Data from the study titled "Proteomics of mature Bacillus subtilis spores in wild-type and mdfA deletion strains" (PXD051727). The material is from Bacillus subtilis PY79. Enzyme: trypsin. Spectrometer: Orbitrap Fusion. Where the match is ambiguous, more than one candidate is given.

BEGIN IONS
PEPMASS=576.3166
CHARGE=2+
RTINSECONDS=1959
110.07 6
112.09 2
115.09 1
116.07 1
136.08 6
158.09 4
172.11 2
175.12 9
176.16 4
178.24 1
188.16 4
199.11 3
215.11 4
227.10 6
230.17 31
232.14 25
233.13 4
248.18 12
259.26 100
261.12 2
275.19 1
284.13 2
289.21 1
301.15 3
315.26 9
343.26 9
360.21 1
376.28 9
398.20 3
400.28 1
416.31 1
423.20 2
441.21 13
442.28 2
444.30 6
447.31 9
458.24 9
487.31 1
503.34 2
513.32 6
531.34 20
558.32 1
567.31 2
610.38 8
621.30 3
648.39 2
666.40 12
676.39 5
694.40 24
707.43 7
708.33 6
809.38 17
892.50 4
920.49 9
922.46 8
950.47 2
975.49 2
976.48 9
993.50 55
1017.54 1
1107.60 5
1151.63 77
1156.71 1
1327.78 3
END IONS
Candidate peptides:
- [TMT6plex]-LTSYPEGR: 0.99
Calculated monoisotopic mass: 1150.6185 Da; Error: +0.1 ppm; Matched intensity: 52%; Bonds covered: 6 of 7; Protein match: Ribonuclease R (rnr, O32231); Protein positions: 184-191; Organism: Bacillus subtilis; Residues the ladder does not order: P5-E6
Annotation:
ion	m/z
R-NH3 immonium	112.09
Y immonium	136.08
y1-NH3	158.09
y1	175.12
y2-NH3	215.11
cleaved tag	230.17
y2	232.14
int PEG	284.13
a1	315.26
b1	343.26
a2	416.31
y4-NH3	441.21
b2	444.30
y4	458.24
a3	503.34
b3-H2O	513.32
b3	531.34
parent-H2O(2+)	567.31
y5	621.30
a4	666.40
b4-H2O	676.39
b4	694.40
y6	708.33
y7	809.38
a6	892.50
b6	920.49
parent	1151.63